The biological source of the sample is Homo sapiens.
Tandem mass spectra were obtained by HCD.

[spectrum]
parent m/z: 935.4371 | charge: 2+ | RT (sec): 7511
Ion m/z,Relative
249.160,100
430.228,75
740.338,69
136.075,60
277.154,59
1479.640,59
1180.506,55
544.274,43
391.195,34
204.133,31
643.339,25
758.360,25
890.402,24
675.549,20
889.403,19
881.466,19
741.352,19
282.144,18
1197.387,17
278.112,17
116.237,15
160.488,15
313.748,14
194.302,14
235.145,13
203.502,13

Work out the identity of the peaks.
136.075 (imm(Y)) | 204.133 (y2) | 249.160 (a2) | 277.154 (b2) | 278.112 (YN internal) | 391.195 (b3) | 430.228 (y4) | 544.274 (y5) | 643.339 (y6) | 740.338 (y13²⁺) | 758.360 (y7) | 889.403 (y8)

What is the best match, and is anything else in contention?
LYNPTTYQMDVNPEGK (0.99)

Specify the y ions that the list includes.
y2, y4, y5, y6, y7, y8 and y13.

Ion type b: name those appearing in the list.
b2 and b3.